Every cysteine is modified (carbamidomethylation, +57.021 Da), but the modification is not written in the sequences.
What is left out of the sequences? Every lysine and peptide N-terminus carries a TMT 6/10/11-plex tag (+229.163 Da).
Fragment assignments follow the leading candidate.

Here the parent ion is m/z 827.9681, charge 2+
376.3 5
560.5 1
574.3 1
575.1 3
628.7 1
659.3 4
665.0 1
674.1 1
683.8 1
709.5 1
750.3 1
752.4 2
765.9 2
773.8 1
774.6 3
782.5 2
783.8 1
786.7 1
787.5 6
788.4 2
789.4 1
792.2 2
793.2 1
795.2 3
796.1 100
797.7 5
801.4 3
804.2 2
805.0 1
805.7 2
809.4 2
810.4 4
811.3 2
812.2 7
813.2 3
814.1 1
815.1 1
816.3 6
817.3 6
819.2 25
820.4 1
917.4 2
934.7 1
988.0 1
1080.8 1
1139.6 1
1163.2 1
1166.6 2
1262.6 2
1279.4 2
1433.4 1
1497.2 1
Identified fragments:
376.3 → y1
787.5 → y5
1262.6 → b9-NH3
819.2 → precursor-H2O++
788.4 → y5 13C
Likeliest peptide: TNEM[Oxidation]FINAIK (confidence 99%)
Modifications: oxidation on M4
Formula: C68[13C]8H125N15[15N]2O21S
Error: +3.1 ppm
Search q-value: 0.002
Precursor neutral mass: 1653.922 Da
Stretches of unproven order: T1-F5, I6-I9

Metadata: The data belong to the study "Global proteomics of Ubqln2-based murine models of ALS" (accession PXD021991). The study covers Homo sapiens and Mus musculus. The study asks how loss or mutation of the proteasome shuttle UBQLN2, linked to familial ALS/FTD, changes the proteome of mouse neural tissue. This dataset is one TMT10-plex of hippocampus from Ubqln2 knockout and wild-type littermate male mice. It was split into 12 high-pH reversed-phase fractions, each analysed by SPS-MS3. Experimental condition: material: hippocampus; tmt channels: Ubqln2 knockout and wild type littermates mixed; method: TMT10-plex SPS-MS3, Orbitrap Fusion; fraction: 1. The protease used was trypsin. Peptides were fragmented with CID. Fragment m/z values are accurate only to about 0.5.